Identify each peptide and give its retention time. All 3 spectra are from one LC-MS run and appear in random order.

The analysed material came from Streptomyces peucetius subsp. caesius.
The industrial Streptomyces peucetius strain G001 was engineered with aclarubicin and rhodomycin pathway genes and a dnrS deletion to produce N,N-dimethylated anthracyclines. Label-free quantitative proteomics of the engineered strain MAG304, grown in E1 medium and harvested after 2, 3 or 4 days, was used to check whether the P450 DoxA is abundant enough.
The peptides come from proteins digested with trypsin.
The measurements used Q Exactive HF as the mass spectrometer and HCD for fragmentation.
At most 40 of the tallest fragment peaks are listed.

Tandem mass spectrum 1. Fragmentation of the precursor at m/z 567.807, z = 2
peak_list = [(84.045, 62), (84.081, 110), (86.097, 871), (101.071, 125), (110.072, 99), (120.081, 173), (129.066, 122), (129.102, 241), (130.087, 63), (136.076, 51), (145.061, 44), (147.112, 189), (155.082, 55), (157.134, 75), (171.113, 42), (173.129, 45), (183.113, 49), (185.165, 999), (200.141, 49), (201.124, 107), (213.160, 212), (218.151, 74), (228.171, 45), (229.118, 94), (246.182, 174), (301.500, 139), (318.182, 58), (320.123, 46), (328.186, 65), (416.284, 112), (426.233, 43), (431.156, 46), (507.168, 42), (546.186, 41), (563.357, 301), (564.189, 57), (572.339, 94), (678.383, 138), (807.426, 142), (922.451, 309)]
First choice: VLDEN(deam)FGIVK 0.99
Marked peaks:
  147.112 y1+ +K
  246.182 y2+ +V
  416.284 y4+ +GI
  563.357 y5+ +F
  678.383 y6+ +N(deam)
  807.426 y7+ +E
  922.451 y8+ +D
  213.160 b2+ +VL
  328.186 b3+ +D
  129.102 y1-H2O+
  130.087 y1-NH3+
  228.171 y2-H2O+
  185.165 a2+
  171.113 int(GI)
  201.124 int(LD-CO)
  229.118 int(LD)
  318.182 int(FGI)
  320.123 int(N(deam)FG)
  507.168 int(DEN(deam)F)
  84.045 imm E-H2O
  84.081 imm K-NH3
  86.097 imm L/I
  120.081 imm F
Elution time: 45.9 minutes

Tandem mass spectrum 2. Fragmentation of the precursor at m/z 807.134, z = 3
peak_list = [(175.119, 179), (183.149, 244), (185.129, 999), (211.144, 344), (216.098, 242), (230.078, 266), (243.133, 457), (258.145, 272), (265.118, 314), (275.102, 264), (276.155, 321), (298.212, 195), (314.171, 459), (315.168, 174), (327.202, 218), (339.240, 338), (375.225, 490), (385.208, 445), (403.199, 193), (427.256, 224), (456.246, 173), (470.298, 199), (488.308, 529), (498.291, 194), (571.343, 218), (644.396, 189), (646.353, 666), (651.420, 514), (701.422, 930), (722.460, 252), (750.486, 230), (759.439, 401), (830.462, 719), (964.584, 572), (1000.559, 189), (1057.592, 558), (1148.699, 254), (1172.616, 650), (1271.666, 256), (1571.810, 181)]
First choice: LALEAPLKQIAVN(deam)GGLEGGVIVEK 0.99
Marked peaks:
  276.155 y2+ +EK
  375.225 y3+ +V
  488.308 y4+ +I
  644.396 y6+ +GV
  701.422 y7+ +G
  830.462 y8+ +E
  1000.559 y10+ +GL
  1057.592 y11+ +G
  1172.616 y12+ +N(deam)
  1271.666 y13+ +V
  185.129 b2+ +LA
  298.212 b3+ +L
  427.256 b4+ +E
  498.291 b5+ +A
  964.584 b9+
  1148.699 b11+ +IA
  258.145 y2-H2O+
  470.298 y4-H2O+
  183.149 int(PL-CO)
  211.144 int(PL)
  230.078 int(N(deam)GG)
  243.133 int(LE)
  314.171 int(ALE)
  327.202 int(GGVI)
  339.240 int(PLK)
  385.208 int(ALEA)
  651.420 int(PLKQIA)
Elution time: 60.8 minutes

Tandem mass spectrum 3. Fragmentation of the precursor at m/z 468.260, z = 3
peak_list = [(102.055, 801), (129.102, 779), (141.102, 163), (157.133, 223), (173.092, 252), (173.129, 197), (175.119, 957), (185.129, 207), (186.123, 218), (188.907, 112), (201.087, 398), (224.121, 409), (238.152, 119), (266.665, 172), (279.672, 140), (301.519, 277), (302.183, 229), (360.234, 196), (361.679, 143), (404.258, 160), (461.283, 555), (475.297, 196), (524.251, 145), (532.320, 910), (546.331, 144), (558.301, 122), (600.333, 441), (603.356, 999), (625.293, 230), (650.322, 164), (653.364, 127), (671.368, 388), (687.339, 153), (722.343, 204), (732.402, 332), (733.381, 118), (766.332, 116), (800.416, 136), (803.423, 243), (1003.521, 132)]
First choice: KATVAEAEAATK(cam)R 0.90
Marked peaks:
  175.119 y1+ +R
  360.234 y2+ +K(cam)
  461.283 y3+ +T
  532.320 y4+ +A
  266.665 y4++
  603.356 y5+ +A
  302.183 y5++
  732.402 y6+ +E
  803.423 y7+ +A
  1003.521 y9+ +AE
  600.333 b6+
  671.368 b7+ +A
  800.416 b8+ +E
  653.364 b7-H2O+
  173.092 int(AT)
  201.087 int(AE)
  102.055 imm E
Elution time: 18.7 minutes